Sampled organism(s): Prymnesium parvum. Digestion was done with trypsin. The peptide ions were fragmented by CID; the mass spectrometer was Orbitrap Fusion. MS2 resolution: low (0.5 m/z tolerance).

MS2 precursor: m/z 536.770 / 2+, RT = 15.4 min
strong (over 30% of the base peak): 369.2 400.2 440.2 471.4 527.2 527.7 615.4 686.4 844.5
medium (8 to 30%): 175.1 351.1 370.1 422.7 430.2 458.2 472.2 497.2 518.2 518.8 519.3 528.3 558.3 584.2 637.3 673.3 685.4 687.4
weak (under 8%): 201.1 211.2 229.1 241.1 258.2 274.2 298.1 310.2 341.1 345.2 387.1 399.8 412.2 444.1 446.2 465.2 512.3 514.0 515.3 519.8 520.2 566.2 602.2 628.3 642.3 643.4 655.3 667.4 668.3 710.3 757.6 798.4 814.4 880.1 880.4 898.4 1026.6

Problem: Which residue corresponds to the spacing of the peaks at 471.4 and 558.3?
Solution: The gap equals 86.9 and corresponds to serine (S), which has a residue mass of 87.0.

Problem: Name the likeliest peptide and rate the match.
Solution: EVSAAGSAPQR
Reliability: very high

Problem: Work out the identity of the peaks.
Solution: y1 (175.1), y3 (400.2), y4 (471.4), y5 (558.3), y6 (615.4), y7 (686.4), y9 (844.5), y9(2+) (422.7), b2 (229.1), b4 (387.1), b5 (458.2), b6 (515.3), b7 (602.2), b8 (673.3), b10 (898.4), b2-H2O (211.2), b3-H2O (298.1), b4-H2O (369.2), b5-H2O (440.2), b6-H2O (497.2), b7-H2O (584.2), b8-H2O (655.3), b10-H2O (880.4), a2 (201.1), a5 (430.2), precursor-H2O(2+) (527.7), b4-H2O isotope (370.1), y4 isotope (472.2), y7 isotope (687.4)

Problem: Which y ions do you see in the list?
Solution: y1, y3, y4, y5, y6, y7 and y9.

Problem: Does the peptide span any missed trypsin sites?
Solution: None were missed.